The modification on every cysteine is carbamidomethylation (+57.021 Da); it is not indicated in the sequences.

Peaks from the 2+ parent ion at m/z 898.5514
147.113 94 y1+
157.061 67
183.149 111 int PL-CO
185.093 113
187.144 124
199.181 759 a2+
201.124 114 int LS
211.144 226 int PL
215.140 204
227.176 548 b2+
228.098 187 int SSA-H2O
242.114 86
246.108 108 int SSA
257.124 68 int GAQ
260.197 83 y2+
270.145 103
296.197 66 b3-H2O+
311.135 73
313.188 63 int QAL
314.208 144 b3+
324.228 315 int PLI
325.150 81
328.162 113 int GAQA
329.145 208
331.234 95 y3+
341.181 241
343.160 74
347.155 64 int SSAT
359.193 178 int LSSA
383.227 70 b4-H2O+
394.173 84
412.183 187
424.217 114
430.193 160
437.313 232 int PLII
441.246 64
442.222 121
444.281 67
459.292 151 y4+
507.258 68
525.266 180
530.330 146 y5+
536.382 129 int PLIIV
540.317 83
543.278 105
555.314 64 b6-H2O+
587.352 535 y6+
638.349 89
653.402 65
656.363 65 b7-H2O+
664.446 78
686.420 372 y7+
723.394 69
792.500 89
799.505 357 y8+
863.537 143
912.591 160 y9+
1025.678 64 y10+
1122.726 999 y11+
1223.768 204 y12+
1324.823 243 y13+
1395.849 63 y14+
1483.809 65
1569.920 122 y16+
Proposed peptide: ILSSATTPLIIVGAQALK (confidence 99%)
Elemental formula: C82H146N20O24; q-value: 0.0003; Source protein: NADH-ubiquinone oxidoreductase 75 kDa subunit, mitochondrial (nuo-5, Q9N4Y8); Location: 469-486

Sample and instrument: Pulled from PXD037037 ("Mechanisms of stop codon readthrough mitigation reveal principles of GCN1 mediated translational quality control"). The study's record names Caenorhabditis elegans and Homo sapiens. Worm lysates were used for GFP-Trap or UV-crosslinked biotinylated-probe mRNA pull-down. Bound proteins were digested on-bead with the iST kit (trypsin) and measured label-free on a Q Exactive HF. Protease for the digest: trypsin. The measurements used Q Exactive HF as the mass spectrometer and HCD for fragmentation.